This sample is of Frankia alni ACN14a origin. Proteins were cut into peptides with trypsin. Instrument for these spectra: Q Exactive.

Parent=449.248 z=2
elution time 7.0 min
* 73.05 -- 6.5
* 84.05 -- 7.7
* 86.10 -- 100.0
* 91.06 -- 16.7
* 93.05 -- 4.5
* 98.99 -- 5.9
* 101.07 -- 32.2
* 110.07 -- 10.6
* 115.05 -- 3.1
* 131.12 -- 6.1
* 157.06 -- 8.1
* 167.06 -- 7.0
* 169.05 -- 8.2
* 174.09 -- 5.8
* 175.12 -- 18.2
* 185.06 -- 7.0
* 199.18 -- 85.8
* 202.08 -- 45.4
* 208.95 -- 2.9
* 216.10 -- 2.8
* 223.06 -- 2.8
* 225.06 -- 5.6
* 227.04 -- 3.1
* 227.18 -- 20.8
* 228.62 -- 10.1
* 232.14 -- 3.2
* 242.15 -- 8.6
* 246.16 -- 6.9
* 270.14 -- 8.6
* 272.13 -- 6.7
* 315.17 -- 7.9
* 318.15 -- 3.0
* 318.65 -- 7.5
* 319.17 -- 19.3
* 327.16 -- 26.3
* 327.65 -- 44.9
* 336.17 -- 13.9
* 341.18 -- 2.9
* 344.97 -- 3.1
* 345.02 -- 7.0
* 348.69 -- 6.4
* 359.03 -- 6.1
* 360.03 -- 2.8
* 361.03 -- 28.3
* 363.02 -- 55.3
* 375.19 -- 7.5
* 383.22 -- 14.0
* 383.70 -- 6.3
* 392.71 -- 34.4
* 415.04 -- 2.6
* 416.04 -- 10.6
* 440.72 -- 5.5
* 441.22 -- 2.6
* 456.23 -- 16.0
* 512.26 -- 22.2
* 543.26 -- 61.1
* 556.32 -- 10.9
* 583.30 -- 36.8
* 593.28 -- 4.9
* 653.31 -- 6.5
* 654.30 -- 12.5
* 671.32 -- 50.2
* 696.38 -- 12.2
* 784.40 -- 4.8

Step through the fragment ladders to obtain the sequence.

Precursor (2+) at m/z 449.248: neutral mass 896.481 Da.

y fragments, read from the C-terminus, starting with one water and one proton (19.018):
y1 175.12: +156.10 = R
y2 232.14: +57.02 = G
y3 319.17: +87.03 = S
y4 456.23: +137.06 = H
y5 543.26: +87.03 = S
y6 671.32: +128.06 = Q
y7 784.40: +113.08 = L/I
Interval from the last y ion to the full peptide (MH+): 113.09 = L/I

The matching peptide is LLQSHSGR; 896.483 Da is its calculated mass. The mass differences alone cannot distinguish L from I.

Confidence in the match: 0.99
Identified fragments: 84.05 (imm. Q-NH3), 86.10 (imm. L/I), 101.07 (imm. Q), 110.07 (imm. H), 175.12 (y(1)+), 199.18 (a(2)+), 216.10 (internal QS), 227.18 (b(2)+), 228.62 (y(4)++), 232.14 (y(2)+), 242.15 (internal LQ), 272.13 (y(5)++), 319.17 (y(3)+), 327.16 (y(6)-H2O++), 327.65 (y(6)-NH3++), 336.17 (y(6)++), 383.70 (y(7)-H2O++), 392.71 (y(7)++), 456.23 (y(4)+), 543.26 (y(5)+), 653.31 (y(6)-H2O+), 654.30 (y(6)-NH3+), 671.32 (y(6)+), 784.40 (y(7)+)